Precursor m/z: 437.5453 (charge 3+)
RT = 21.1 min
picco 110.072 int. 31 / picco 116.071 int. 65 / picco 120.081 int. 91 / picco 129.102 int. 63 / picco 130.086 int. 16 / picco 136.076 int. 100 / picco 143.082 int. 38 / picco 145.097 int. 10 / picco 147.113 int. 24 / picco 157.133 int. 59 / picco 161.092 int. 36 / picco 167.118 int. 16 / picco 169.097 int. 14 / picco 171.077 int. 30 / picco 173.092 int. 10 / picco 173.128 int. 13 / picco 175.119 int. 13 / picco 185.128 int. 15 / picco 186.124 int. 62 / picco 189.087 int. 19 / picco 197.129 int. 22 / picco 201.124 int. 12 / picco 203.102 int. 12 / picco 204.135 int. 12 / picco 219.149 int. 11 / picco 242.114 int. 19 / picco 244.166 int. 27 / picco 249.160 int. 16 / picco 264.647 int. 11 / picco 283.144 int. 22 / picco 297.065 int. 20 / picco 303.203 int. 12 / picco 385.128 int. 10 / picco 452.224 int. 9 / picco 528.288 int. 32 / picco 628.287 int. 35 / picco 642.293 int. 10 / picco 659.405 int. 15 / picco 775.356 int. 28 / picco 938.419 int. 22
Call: STAIYFSC(cam)HPK - 99%
Theoretical neutral mass: 1309.6125 Da | Precursor mass error: +1.2 ppm | Protein: Cation-independent mannose-6-phosphate receptor isoform X1 (LOC106571395, A0A1S3M9P5) | Location: 1324-1334 | Organism: Salmo salar | Order not fixed by the main ion series: S1-T2, A3-I4, S7-H9
Explained peaks: Imm-Y = 136.076, Imm-F = 120.081, y1-H2O = 129.102, int AI-CO = 157.133, a2 = 161.092, y5 = 628.287, Imm-H = 110.072, b2-H2O = 171.077, y6 = 775.356, y2 = 244.166, y1 = 147.113, y7 = 938.419, b3-H2O = 242.114, b2 = 189.087, y1-NH3 = 130.086, int AI = 185.128, int SC(cam)H = 385.128, int TA = 173.092, int TA-CO = 145.097

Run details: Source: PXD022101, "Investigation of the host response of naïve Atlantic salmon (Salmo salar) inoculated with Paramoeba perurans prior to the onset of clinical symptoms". Origin (species): Salmo salar. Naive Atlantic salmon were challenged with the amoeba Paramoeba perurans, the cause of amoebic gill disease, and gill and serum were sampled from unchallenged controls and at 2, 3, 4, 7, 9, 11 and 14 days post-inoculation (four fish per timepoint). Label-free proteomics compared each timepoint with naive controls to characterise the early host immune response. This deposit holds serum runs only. Recorded for this sample: material: blood serum. The digestion used trypsin. Spectra were recorded on Q Exactive using HCD fragmentation.